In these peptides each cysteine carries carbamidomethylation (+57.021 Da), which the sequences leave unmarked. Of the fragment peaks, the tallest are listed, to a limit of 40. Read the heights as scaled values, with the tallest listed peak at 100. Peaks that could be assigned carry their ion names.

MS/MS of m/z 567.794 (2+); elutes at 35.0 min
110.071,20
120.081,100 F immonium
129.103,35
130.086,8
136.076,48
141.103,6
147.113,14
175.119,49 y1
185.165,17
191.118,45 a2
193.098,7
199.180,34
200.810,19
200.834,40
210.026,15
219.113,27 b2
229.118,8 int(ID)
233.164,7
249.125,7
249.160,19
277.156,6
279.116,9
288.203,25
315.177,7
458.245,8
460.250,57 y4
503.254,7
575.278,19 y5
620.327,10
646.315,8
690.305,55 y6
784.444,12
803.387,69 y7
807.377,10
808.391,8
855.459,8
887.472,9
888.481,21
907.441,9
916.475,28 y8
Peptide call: AFIIDDGVER (confidence 0.99)
Molecular formula: C50H79N13O17
Calculated mass: 1133.5717 Da
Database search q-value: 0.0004
Source protein: Neutral ceramidase (LOC409628, A0A7M7GRB8)
Organism: Apis mellifera
Observed mass: 1133.573 Da
Residues whose order the peaks leave open: A1-F2, G7-E9

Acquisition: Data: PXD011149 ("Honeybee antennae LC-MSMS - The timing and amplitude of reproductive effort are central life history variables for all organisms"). Species of origin: Apis mellifera. Proteins were cut into peptides with trypsin. These spectra were measured on Q Exactive.